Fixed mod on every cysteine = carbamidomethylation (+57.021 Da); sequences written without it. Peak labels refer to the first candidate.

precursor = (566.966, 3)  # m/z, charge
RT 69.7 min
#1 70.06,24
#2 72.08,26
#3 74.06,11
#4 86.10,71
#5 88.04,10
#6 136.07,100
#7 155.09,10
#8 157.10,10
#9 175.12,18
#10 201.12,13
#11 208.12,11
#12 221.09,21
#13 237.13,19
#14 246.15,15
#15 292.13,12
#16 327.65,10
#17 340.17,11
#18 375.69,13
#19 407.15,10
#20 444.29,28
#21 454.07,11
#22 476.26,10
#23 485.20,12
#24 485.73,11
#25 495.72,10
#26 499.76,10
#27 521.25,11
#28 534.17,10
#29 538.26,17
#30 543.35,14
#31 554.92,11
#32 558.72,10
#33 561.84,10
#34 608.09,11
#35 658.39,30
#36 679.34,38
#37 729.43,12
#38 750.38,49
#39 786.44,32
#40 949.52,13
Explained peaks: {"y1+": 175.12, "y2+": 246.15, "y4+": 444.29, "y5+": 543.35, "y6+": 658.39, "y7+": 729.43, "y8+": 786.44, "y9+": 949.52, "b2+": 237.13, "b6+": 679.34, "b6++": 340.17, "b7+": 750.38, "b7++": 375.69, "b9++": 485.73, "b10++": 521.25, "int. YG": 221.09, "int. AYG": 292.13, "int. YGAD": 407.15, "imm. V": 72.08, "imm. L/I": 86.10, "imm. D": 88.04, "imm. Y": 136.07}
Call: HVDDVIAYGADVVVAR, 99%
Modified residues: none | Theoretical neutral mass: 1697.8737 Da | Backbone bonds with an ion: 10 of 15 | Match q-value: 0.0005 | Protein: Electron transfer flavoprotein alpha subunit (etfA1, I3R858) | Residues: 213-228 | Precursor neutral mass: 1697.876 Da | Residues whose order the peaks leave open: H1-V2, D3-I6

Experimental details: This one is from Haloferax mediterranei ATCC 33500. Experimental condition: strain: R-4 (ATCC 33500); material: membrane fraction (detergent micelles); genotype: wild type; treatment: anaerobic with 50 mM nitrate (denitrifying); time: 6 days anaerobic incubation; medium: 20% salt water with 0.5% yeast extract; extract: Triton X-100 solubilised membrane proteins; method: reversed-phase peptide LC, positive ESI QTOF, Auto MS/MS. Proteolysis was carried out with trypsin. MS/MS fragmentation: CID.